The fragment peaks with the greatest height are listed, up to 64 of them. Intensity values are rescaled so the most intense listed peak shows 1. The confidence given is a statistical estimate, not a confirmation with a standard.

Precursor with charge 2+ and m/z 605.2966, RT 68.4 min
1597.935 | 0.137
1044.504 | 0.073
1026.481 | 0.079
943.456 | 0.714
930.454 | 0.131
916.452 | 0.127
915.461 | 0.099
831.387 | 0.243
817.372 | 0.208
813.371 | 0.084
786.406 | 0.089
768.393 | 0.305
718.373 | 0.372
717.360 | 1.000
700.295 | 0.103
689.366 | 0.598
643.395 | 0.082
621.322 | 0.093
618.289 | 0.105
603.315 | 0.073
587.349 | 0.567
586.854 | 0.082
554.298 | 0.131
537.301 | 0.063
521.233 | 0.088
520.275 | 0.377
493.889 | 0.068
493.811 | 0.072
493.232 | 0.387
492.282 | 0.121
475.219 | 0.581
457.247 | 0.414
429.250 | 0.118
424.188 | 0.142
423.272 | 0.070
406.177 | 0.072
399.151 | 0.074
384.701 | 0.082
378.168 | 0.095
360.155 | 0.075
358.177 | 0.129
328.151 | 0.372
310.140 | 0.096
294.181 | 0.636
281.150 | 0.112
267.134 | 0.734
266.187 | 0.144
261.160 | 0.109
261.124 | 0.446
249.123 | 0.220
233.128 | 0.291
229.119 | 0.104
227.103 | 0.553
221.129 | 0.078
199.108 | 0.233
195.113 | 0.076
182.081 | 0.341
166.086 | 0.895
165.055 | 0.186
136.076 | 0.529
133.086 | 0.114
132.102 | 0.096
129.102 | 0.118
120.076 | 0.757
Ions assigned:
  166.09 y1 +F
  267.13 y2 +T
  493.23 y4 +PE
  786.41 y7 +PPV
  261.12 b2 +YP
  424.19 b3 +Y
  618.29 b5 +PP
  717.36 b6 +V
  943.46 b8 +PE
  1044.50 b9 +T
  249.12 y2-H2O
  378.17 y3-H2O
  475.22 y4-H2O
  768.39 y7-H2O
  406.18 b3-H2O
  233.13 a2
  689.37 a6
  915.46 a8
  195.11 int(PP)
  199.11 int(PE-CO)
  227.10 int(PE)
  294.18 int(PPV)
  310.14 int(PET-H2O)
  328.15 int(PET)
  358.18 int(PYP)
  457.25 int(YPPV)
  520.28 int(PPVPE)
  554.30 int(PYPPV)
  621.32 int(PPVPET)
  136.08 imm(Y)
Putative peptide: YPYPPVPETF
How sure: 0.99
Modifications: none
Calculated monoisotopic mass: 1208.5754 Da
Error: +2.7 ppm
Intensity explained: 67%
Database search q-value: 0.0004
Source protein: RPA-related protein RADX (RADX, Q6NSI4)
Position in protein: 507-516
Taxon: Homo sapiens
Order not shown by the fragments: Y1-P2, P7-E8

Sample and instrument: Source organism: Homo sapiens. Sample details: strain: C1R.B*35:01; material: B-lymphoblastoid cells; genotype: transfected with HLA-B*35:01; treatment: uninfected; extract: HLA class I peptides immunopurified with W6/32 antibody; fraction: pool 4. Digestion: none; peptides measured without protease treatment. Source instrument: Q Exactive.